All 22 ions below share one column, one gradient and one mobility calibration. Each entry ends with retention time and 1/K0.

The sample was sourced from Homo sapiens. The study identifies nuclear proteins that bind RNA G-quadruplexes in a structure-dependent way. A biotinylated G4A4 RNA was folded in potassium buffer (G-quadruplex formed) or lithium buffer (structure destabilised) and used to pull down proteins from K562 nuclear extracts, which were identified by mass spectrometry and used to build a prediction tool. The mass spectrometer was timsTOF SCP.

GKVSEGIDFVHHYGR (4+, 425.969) RT 18.3 min; 1/K0 = 0.727
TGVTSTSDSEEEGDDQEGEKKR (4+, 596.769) RT 7.9 min; 1/K0 = 0.829
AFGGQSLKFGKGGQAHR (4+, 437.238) RT 13.5 min; 1/K0 = 0.798
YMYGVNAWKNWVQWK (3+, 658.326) RT 38.2 min; 1/K0 = 0.849
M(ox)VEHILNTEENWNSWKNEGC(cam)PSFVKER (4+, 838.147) RT 26.5 min; 1/K0 = 1.000
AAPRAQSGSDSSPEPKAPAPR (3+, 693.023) RT 9.0 min; 1/K0 = 0.912
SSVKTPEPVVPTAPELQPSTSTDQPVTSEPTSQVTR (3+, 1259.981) RT 24.4 min; 1/K0 = 1.133
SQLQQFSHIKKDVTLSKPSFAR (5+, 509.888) RT 20.8 min; 1/K0 = 0.839
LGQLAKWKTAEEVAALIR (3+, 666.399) RT 32.7 min; 1/K0 = 0.947
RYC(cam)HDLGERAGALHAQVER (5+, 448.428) RT 13.8 min; 1/K0 = 0.823
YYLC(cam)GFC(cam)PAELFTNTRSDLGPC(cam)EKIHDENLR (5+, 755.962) RT 35.4 min; 1/K0 = 0.977
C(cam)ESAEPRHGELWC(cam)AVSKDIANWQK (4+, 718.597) RT 30.9 min; 1/K0 = 0.963
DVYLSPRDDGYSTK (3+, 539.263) RT 18.1 min; 1/K0 = 0.849
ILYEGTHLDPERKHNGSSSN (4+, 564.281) RT 13.7 min; 1/K0 = 0.799
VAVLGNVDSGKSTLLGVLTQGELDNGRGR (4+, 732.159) RT 35.1 min; 1/K0 = 0.990
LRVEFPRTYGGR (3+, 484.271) RT 19.6 min; 1/K0 = 0.810
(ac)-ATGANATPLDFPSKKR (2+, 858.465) RT 19.6 min; 1/K0 = 1.072
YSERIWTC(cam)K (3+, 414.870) RT 17.3 min; 1/K0 = 0.712
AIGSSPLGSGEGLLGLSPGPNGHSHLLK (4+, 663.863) RT 29.8 min; 1/K0 = 0.893
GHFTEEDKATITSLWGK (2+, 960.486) RT 25.4 min; 1/K0 = 1.134
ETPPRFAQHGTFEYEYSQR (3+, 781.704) RT 20.0 min; 1/K0 = 0.916
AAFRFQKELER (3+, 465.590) RT 18.0 min; 1/K0 = 0.730